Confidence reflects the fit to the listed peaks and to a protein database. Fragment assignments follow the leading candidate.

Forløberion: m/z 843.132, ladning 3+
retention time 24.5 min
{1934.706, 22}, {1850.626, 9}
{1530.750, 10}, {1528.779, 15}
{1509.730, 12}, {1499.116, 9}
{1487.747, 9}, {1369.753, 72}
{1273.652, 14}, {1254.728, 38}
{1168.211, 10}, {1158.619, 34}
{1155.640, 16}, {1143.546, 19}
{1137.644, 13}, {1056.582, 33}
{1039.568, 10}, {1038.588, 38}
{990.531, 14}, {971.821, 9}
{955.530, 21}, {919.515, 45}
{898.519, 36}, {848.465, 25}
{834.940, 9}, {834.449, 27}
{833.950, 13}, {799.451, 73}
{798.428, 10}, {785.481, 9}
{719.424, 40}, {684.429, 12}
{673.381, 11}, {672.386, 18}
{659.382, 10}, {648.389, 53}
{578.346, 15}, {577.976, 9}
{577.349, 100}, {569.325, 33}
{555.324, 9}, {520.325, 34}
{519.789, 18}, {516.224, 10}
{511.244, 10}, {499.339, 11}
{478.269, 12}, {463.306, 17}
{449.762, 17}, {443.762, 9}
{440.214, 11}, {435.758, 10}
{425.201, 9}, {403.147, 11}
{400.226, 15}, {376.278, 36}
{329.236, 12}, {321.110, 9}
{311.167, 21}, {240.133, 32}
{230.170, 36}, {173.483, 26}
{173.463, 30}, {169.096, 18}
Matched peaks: 376.278 (y1), 463.306 (y2), 520.325 (y3), 577.349 (y4), 648.389 (y5), 719.424 (y6), 848.465 (y7), 919.515 (y8), 990.531 (y9), 1158.619 (y11), 1273.652 (y12), 329.236 (b1), 499.339 (b3), 684.429 (b5), 799.451 (b6), 898.519 (b7), 955.530 (b8), 1056.582 (b9), 1155.640 (b10), 1254.728 (b11), 1369.753 (b12), 1038.588 (b9-H2O), 1039.568 (b9-NH3), 1137.644 (b10-H2O), 169.096 (int. PA), 240.133 (int. PAA), 440.214 (int. PAAAE), 230.170 (intact tag)
Potential peptides:
#1 (+229.16)-VVAGQDVGTVVDPAAAEAAGGSK(+229.16)	99%
Molecular formula: C103[13C]8H185N27[15N]2O37
Calculated mass: 2526.3695 Da
Taxon: Chlamydomonas reinhardtii
Observed mass: 2526.374 Da
Stretches of unproven order: V2-A3, G4-Q5, P13-A14

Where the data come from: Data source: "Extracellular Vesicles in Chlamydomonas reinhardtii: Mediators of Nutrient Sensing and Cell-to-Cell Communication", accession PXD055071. The sample originates from Chlamydomonas reinhardtii. Sample details: material: extracellular vesicles from culture medium. The proteins were cleaved with trypsin. Acquired on Orbitrap Fusion with HCD.